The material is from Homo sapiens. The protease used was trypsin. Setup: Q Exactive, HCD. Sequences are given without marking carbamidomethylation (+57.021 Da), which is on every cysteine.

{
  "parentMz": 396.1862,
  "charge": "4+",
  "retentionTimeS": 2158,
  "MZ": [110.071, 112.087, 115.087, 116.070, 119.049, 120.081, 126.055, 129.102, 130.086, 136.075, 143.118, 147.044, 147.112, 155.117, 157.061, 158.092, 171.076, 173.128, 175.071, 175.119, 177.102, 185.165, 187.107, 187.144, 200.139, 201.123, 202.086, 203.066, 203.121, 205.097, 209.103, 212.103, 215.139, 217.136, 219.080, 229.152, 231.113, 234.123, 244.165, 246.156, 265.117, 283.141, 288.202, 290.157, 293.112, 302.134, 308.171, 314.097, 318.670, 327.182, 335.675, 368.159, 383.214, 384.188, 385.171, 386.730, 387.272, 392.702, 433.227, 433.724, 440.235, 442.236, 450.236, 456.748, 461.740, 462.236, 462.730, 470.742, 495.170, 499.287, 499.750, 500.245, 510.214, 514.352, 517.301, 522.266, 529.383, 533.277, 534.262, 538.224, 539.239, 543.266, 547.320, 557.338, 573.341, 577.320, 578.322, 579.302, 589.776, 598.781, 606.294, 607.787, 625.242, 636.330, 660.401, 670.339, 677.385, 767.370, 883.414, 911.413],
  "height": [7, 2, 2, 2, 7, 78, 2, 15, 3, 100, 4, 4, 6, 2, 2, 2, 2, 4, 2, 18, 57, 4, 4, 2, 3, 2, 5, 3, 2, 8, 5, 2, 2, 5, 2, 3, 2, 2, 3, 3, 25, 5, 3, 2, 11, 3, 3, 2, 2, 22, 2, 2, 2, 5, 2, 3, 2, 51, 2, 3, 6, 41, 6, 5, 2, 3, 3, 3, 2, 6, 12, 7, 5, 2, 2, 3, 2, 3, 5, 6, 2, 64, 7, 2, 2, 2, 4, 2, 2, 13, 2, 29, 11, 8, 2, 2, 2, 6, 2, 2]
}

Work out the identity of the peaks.
- 175.119: y1
- 246.156: y2
- 383.214: y3
- 440.235: y4
- 327.182: y6^2
- 392.702: y7^2
- 442.236: y8^2
- 499.750: y9^2
- 543.266: y10^2
- 607.787: y11^2
- 205.097: b2
- 368.159: b3
- 158.092: y1-NH3
- 290.157: y5-NH3^2
- 636.330: y6-NH3
- 318.670: y6-NH3^2
- 767.370: y7-NH3
- 384.188: y7-NH3^2
- 433.724: y8-NH3^2
- 534.262: y10-H2O^2
- 598.781: y11-H2O^2
- 177.102: a2
- 175.071: int(SD-CO)
- 203.066: int(SD)
- 203.121: int(VM-CO)
- 209.103: int(HA)
- 231.113: int(VM)
- 265.117: int(YE-CO)
- 293.112: int(YE)
- 302.134: int(SDV)
- 495.170: int(YESD)
- 110.071: imm H
- 112.087: imm R-NH3
- 120.081: imm F
- 136.075: imm Y

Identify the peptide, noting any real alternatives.
- GFYESDVMGRGHAR: 99%

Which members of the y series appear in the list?
y1, y2, y3, y4, y6, y7, y8, y9, y10 and y11.